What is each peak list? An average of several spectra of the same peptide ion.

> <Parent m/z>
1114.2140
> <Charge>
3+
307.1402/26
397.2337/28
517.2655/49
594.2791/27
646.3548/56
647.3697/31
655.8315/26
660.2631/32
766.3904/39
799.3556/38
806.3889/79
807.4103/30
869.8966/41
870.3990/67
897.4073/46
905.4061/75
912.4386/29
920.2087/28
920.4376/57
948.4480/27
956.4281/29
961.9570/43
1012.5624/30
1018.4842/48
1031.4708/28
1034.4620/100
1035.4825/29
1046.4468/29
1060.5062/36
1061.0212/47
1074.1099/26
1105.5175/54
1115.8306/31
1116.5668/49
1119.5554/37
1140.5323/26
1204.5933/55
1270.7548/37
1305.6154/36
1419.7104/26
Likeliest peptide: LTSLLYFC[+57.0215]HQMTNEALITVANNC[+57.0215]PNFIR [90%]
Mods: carbamidomethylation on C8 and carbamidomethylation on C23 | Formula: C147H230N40O43S3 | Backbone bonds with an ion: 10 of 27
Explained peaks: b4-H2O (397.2337); y10-NH3²⁺ (594.2791); y5 (646.3548); y13²⁺ (766.3904); y6 (806.3889); b14²⁺ (869.8966); b14²⁺+i (870.3990); b15²⁺ (905.4061); y7 (920.4376); b16²⁺ (961.9570); b17²⁺ (1018.4842); y8 (1034.4620); y8+i (1035.4825); b18-NH3²⁺ (1060.5062); b18-NH3²⁺+i (1061.0212); y9 (1105.5175); y10 (1204.5933); y11 (1305.6154)

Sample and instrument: Biological source: Zea mays. Spectra were acquired by CID fragmentation.